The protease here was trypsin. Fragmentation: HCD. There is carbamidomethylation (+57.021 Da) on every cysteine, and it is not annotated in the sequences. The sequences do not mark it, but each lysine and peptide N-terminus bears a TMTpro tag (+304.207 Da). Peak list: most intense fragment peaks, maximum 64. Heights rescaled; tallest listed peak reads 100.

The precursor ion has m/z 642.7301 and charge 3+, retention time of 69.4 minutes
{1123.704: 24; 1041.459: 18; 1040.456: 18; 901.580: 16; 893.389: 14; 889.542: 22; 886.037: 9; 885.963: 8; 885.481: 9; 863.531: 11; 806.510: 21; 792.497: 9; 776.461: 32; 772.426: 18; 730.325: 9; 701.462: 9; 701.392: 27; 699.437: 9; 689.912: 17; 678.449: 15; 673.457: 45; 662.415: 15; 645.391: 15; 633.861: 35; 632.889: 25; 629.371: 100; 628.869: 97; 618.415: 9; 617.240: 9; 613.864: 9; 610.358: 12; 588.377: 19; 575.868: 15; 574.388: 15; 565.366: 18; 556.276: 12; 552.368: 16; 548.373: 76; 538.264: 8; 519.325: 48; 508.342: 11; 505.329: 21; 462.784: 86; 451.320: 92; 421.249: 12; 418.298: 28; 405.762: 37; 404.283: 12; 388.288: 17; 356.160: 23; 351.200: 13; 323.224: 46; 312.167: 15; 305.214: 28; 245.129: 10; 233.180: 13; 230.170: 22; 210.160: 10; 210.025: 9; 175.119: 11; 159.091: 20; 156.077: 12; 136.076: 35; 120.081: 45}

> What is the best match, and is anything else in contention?
VLGVHNLLNNPK (99%)

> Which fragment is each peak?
{"305.214": "cleaved tag", "404.283": "b1", "405.762": "b5^2+", "451.320": "y1", "462.784": "b6^2+", "519.325": "b7^2+", "548.373": "y2", "574.388": "b3", "575.868": "b8^2+", "632.889": "b9^2+", "645.391": "y3-17", "662.415": "y3", "673.457": "b4", "689.912": "b10^2+", "776.461": "y4", "889.542": "y5"}

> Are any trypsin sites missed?
The peptide contains none.

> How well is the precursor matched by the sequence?
The deviation from the calculated m/z of 642.7309 is -1.2 ppm.

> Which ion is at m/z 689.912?
For m/z 689.912, the assignment is b10^2+: the first 10 residues (VLGVHNLLNN), charge 2+.